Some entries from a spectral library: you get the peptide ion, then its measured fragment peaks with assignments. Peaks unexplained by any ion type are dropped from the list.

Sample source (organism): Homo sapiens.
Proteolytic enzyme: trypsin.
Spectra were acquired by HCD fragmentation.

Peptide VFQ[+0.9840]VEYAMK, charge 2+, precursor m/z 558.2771
120.081   100 [F immonium]
129.103   12 [y1-H2O]
130.086   9 [y1-NH3]
136.076   13 [Y immonium]
147.113   14 [y1]
201.123   7 [internal-Q[+0.9840]V-CO]
219.149   100 [a2]
229.118   12 [internal-Q[+0.9840]V]
247.144   41 [b2]
249.122   13 [internal-FQ[+0.9840]-CO]
277.118   28 [internal-FQ[+0.9840]]
278.154   26 [y2]
293.114   10 [internal-EY]
349.189   32 [y3]
364.151   9 [internal-EYA]
376.186   8 [b3]
512.256   33 [y4]
641.297   13 [y5]
740.360   61 [y6]
851.397   14 [y7-H2O]
869.403   85 [y7]
1016.474   30 [y8]
Assignment confidence: 99%

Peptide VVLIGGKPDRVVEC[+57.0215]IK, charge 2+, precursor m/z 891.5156
129.102   20 [y1-H2O]
130.086   8 [y1-NH3]
147.112   16 [y1]
171.148   40 [a2]
186.123   7 [internal-GK]
199.143   100 [b2]
199.180   13 [internal-LI-CO]
227.174   5 [internal-LI]
243.144   8 [internal-GGK]
260.196   9 [y2]
312.227   90 [b3]
326.242   4 [internal-VLI]
356.228   7 [internal-IGGK]
383.263   5 [internal-VLIG]
397.316   6 [a4]
420.226   21 [y3]
425.310   7 [b4]
482.331   4 [b5]
549.268   12 [y4]
650.853   5 [y11(2+)]
667.448   4 [b7]
679.364   18 [y12(2+)]
681.906   5 [b13(2+)]
735.905   24 [y13(2+)]
761.921   20 [b14(2+)]
792.446   43 [y14(2+)]
818.461   10 [b15(2+)]
841.980   10 [y15(2+)]
879.524   6 [b9]
882.507   8 [p-H2O(2+)]
883.006   17 [p-NH3(2+)]
903.504   20 [y7]
1097.573   5 [y9-H2O]
1115.583   62 [y9]
1134.691   4 [b11]
1233.773   10 [b12]
1243.680   7 [y10]
1300.698   15 [y11]
1340.693   7 [y12-NH3]
1357.719   73 [y12]
1362.803   18 [b13]
1470.801   21 [y13]
1583.885   9 [y14]
Assignment confidence: 99%

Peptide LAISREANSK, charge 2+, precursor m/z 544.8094
101.108   7 [K immonium]
102.056   6 [E immonium]
129.103   88 [y1-H2O]
130.087   56 [y1-NH3]
147.113   100 [y1]
157.134   42 [a2]
185.129   37 [b2]
201.125   6 [internal-IS]
216.135   8 [y2-H2O]
234.145   23 [y2]
331.164   5 [y3-NH3]
348.190   7 [y3]
419.226   7 [y4]
444.237   6 [y8-NH3(2+)]
452.748   31 [y8(2+)]
479.261   5 [y9-H2O(2+)]
488.264   35 [y9(2+)]
535.807   23 [p-H2O(2+)]
536.298   28 [p-NH3(2+)]
741.437   9 [b7]
774.373   13 [y7-NH3]
791.404   36 [y7]
855.470   29 [b8]
886.472   8 [y8-H2O]
887.465   15 [y8-NH3]
904.489   41 [y8]
942.507   18 [b9]
958.496   9 [y9-NH3]
975.521   21 [y9]
Assignment confidence: 99%

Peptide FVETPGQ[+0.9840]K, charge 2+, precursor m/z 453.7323
120.081   100 [F immonium]
129.102   8 [y1-H2O]
147.113   3 [y1]
219.149   93 [a2]
247.144   9 [b2]
276.157   5 [y2]
284.123   26 [internal-PGQ[+0.9840]]
333.175   6 [y3]
412.219   6 [y4-H2O]
430.229   100 [y4]
531.276   29 [y5]
642.311   26 [y6-H2O]
660.319   86 [y6]
759.388   30 [y7]
Assignment confidence: 99%